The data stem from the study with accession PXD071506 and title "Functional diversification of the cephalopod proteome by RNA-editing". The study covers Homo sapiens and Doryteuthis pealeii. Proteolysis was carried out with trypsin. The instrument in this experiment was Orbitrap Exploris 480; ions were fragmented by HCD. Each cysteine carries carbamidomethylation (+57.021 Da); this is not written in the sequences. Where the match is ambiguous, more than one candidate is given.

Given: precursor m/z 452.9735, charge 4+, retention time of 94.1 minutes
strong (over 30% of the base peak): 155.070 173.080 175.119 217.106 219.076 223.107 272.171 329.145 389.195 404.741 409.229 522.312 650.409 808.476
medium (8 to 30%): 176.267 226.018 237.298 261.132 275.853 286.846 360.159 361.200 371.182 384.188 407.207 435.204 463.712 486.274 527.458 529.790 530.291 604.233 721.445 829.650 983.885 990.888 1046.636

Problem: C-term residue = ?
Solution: R, that is, arginine.

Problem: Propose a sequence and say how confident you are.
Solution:
  PSSGMSGFSYSAKIHPR (prob. 99%)

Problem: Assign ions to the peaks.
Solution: y1 = 175.119, y2 = 272.171, b4 = 329.145, y7^2+ = 404.741, y3 = 409.229, y8^2+ = 486.274, y4 = 522.312, y9^2+ = 529.790, y9^2+ isotope = 530.291, b7 = 604.233, y5 = 650.409, y6 = 721.445, y7 = 808.476

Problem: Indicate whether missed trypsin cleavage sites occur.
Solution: 1, namely after K13.

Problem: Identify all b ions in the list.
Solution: b4 and b7.

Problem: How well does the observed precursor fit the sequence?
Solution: The error is -1.5 ppm relative to the theoretical m/z of 452.9742.

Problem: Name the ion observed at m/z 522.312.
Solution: You are looking at y4 at m/z 522.312, which corresponds to the last 4 residues (IHPR), charge 1+.